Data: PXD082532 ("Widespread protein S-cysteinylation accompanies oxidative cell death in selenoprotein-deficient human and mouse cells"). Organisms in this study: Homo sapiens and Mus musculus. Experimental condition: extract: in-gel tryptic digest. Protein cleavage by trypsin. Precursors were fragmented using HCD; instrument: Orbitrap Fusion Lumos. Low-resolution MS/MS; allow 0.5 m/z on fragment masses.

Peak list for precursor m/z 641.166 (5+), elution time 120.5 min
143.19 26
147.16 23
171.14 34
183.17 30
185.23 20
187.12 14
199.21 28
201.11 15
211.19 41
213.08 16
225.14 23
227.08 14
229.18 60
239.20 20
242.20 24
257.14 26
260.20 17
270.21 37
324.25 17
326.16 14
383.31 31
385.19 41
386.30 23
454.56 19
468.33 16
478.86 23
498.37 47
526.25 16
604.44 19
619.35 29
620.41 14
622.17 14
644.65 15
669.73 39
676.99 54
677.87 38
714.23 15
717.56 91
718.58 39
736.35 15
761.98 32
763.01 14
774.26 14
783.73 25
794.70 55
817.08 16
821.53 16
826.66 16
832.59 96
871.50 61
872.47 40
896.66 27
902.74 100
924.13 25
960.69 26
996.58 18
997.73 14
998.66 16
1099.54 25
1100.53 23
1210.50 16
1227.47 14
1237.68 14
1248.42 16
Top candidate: (ac)-TLAGLPLLVAYKEDEIPVLKDELIHELK
Probability correct: 0.85
Not ruled out: anything else (prob. 0.15)
Intensity explained: 30%
Taxon: Homo sapiens
Precursor neutral mass: 3200.794 Da
Residues the ladder does not order: T1-L2, A3-G4, P6-L8, V9-K12, E13-I16, P17-V18, L19-K20, D21-I24, H25-E26
Explained peaks:
143.19 26 (none)
147.16 23 (y1)
171.14 34 (none)
183.17 30 (none)
185.23 20 (none)
187.12 14 (none)
199.21 28 (none)
201.11 15 (none)
211.19 41 (none)
213.08 16 (none)
225.14 23 (none)
227.08 14 (none)
229.18 60 (a2)
239.20 20 (b2-H2O)
242.20 24 (y2-H2O)
257.14 26 (b2)
260.20 17 (y2)
270.21 37 (none)
324.25 17 (none)
326.16 14 (none)
383.31 31 (none)
385.19 41 (b4)
386.30 23 (none)
454.56 19 (none)
468.33 16 (none)
478.86 23 (none)
498.37 47 (b5)
526.25 16 (y4)
604.44 19 (none)
619.35 29 (y10^2)
620.41 14 (none)
622.17 14 (none)
644.65 15 (none)
669.73 39 (none)
676.99 54 (none)
677.87 38 (none)
714.23 15 (none)
717.56 91 (y12^2)
718.58 39 (none)
736.35 15 (b20^3)
761.98 32 (none)
763.01 14 (none)
774.26 14 (none)
783.73 25 (none)
794.70 55 (y20^3)
817.08 16 (none)
821.53 16 (b8)
826.66 16 (none)
832.59 96 (none)
871.50 61 (none)
872.47 40 (none)
896.66 27 (none)
902.74 100 (none)
924.13 25 (none)
960.69 26 (y16^2)
996.58 18 (y8)
997.73 14 (none)
998.66 16 (none)
1099.54 25 (none)
1100.53 23 (none)
1210.50 16 (none)
1227.47 14 (none)
1237.68 14 (y10)
1248.42 16 (none)